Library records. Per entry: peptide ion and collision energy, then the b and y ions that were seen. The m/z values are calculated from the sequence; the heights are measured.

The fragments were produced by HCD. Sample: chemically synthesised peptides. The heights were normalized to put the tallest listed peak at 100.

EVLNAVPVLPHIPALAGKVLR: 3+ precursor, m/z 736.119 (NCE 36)
175.119 6 y1
229.118 15 b2
288.203 1 y2
342.202 2 b3
456.245 1 b4
462.803 3 y9++
519.345 3 y10++
527.282 6 b5
572.388 3 y5
587.875 1 y11++
636.401 17 y12++
643.425 3 y6
692.943 4 y13++
756.509 1 y7
791.004 13 y15++
827.546 3 y8
840.538 1 y16++
924.599 100 y9
1037.683 13 y10
1174.742 6 y11
1271.795 39 y12
1384.879 3 y13
1483.947 1 y14
1581.000 7 y15

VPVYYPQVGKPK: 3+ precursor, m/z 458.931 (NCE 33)
147.113 19 y1
197.128 49 b2
244.166 49 y2
264.679 6 y5++
296.197 9 b3
372.261 3 y3
377.235 36 y7++
429.282 52 y4
458.766 31 y8++
459.260 100 b4
528.350 48 y5
566.313 3 b10++
589.832 5 y10++
622.324 27 b5
638.358 16 y11++
719.376 5 b6
753.462 24 y7
847.435 5 b7
916.525 7 y8
1079.588 6 y9

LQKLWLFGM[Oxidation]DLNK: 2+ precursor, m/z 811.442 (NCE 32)
147.113 22 y1
242.150 100 b2
261.156 36 y2
483.329 82 b4
669.408 22 b5
690.871 18 y11++
693.324 38 y6
840.392 47 y7
953.476 37 y8
1139.555 76 y9
1252.639 22 y10

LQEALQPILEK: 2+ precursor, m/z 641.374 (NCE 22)
147.113 8 y1
242.150 91 b2
276.155 18 y2
364.221 1 y6++
371.193 26 b3
389.239 16 y3
442.230 21 b4
502.324 1 y4
520.803 2 y9++
555.314 18 b5
584.832 17 y10++
599.376 62 y5
683.372 23 b6
727.435 23 y6
780.425 1 b7
840.519 25 y7
893.509 6 b8
911.556 30 y8
1006.593 8 b9
1040.599 100 y9
1135.636 4 b10
1168.657 1 y10

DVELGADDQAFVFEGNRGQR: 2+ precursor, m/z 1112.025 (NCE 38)
175.119 43 y1
215.103 48 b2
344.145 47 b3
360.199 21 y3
514.251 9 b5
605.310 9 y10++
640.828 7 y11++
687.365 18 y6
704.858 100 y12++
762.371 65 y13++
940.456 24 y17++
963.476 10 y8
1054.511 27 y19++